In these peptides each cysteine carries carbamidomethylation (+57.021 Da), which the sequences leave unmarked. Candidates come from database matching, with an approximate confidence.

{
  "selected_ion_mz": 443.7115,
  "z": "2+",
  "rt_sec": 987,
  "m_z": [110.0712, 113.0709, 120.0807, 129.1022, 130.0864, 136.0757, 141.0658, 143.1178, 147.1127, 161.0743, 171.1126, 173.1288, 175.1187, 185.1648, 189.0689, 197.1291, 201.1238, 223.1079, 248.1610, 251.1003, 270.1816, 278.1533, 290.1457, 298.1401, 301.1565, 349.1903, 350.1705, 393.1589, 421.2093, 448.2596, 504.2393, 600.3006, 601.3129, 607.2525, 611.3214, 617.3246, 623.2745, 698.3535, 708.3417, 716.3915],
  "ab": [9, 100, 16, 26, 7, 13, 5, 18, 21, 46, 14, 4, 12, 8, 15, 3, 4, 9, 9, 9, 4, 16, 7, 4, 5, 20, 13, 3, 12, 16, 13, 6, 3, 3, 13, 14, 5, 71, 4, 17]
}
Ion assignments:
y1 +K: 147.1127
y2 +M: 278.1533
y3 +A: 349.1903
y4 +V: 448.2596
y5 +Y: 611.3214
y6 +S: 698.3535
b2 +GM: 189.0689
y1-H2O: 129.1022
y1-NH3: 130.0864
a2: 161.0743
internal SYV: 350.1705
internal SYVA: 421.2093
Imm-Y: 136.0757
Top candidate: GMSYVAMK
Match probability: 0.99
Mods: none
Elemental formula: C38H63N9O11S2
Theoretical neutral mass: 885.4088 Da
Precursor error: -0.4 ppm
Share of listed intensity explained: 48%
Backbone bonds with an ion: 6 of 7
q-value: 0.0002
Neutral mass: 885.408 Da

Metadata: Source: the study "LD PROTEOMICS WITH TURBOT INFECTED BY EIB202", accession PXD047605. The sample derives from Scophthalmus maximus. Sample conditions: material: liver lipid droplets; time: 48 hours post-injection; treatment: PBS injection (control). The protease here was trypsin. Tandem mass spectra were obtained on Q Exactive HF by means of HCD fragmentation.